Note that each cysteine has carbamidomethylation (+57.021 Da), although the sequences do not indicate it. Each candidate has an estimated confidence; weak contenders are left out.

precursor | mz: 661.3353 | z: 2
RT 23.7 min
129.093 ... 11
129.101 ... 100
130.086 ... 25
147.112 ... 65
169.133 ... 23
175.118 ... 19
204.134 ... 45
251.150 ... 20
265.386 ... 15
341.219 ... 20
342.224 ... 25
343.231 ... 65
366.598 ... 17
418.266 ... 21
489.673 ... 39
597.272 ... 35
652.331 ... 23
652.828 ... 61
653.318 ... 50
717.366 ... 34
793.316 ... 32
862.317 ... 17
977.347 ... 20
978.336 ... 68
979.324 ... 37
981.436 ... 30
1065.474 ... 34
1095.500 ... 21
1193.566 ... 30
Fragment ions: y1-H2O 129.101, y1 147.112, p-NH3++ 652.828, y2 204.134, y9 1065.474, y10 1193.566, y1-NH3 130.086, p-H2O++ 652.331, y4 418.266
Best match: KKEEEMETLGK (0.99)
Elemental formula: C55H96N14O21S
Precursor error: -2.6 ppm
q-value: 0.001
Protein's organism: Homo sapiens
Stretches of unproven order: E3-E7, T8-L9

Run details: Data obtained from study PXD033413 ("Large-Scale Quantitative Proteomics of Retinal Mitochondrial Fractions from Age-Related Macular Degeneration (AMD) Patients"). In terms of species, the sample is from Homo sapiens. Sample details: material: retinal pigment epithelium, organelle-enriched fraction; clinical group: early AMD (Minnesota Grading System stage 2). Proteolysis was carried out with trypsin. The peptides were measured on Orbitrap Fusion Lumos.